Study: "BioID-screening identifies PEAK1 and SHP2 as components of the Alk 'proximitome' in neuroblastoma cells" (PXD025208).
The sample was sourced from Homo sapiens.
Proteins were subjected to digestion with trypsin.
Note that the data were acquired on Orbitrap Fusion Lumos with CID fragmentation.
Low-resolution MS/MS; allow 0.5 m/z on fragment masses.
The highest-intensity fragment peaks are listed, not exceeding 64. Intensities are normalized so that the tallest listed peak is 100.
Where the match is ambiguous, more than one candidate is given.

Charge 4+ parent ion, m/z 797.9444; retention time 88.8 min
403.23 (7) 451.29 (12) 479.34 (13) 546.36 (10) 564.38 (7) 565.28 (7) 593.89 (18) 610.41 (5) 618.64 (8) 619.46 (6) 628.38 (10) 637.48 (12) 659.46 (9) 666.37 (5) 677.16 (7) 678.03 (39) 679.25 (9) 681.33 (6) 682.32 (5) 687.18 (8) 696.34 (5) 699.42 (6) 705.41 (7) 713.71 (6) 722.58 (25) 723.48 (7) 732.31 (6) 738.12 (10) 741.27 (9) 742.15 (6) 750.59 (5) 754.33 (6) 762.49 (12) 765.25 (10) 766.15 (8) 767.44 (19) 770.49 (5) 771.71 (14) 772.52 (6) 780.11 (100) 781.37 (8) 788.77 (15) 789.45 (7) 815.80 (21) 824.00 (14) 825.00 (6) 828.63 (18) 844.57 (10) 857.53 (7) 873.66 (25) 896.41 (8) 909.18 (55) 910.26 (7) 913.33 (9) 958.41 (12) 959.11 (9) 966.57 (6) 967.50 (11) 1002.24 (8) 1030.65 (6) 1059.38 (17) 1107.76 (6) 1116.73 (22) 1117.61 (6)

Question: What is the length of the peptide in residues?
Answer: It contains 27 residues.

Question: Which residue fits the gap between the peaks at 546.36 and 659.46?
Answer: For a gap of 113.10, the match is leucine or isoleucine (L/I), with residue mass 113.08.

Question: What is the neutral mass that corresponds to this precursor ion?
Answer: 3187.748 Da = 4 × (m/z − 1.00728).

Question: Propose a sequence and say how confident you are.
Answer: [TMTpro]-QILGQLDGGSVAVLPVIDSTNQYLLDR (prob. 99%)

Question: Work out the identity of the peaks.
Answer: y3 +LDR at 403.23 | y13^2 at 767.44 | y14^2 +L at 824.00 | y15^2 +V at 873.66 | y16^2 +A at 909.18 | y17^2 +V at 958.41 | y18^2 +S at 1002.24 | y19^2 +G at 1030.65 | y20^2 +G at 1059.38 | y21^2 +D at 1116.73 | b2 +[TMTpro]-QI at 546.36 | b3 +L at 659.46 | b5 +GQ at 844.57 | b14^2 at 828.63 | y6-H2O at 789.45 | b4-NH3 at 699.42

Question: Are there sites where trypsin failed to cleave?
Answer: None.

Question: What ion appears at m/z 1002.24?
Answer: What appears at m/z 1002.24 is y18^2, namely the last 18 residues (SVAVLPVIDSTNQYLLDR), charge 2+.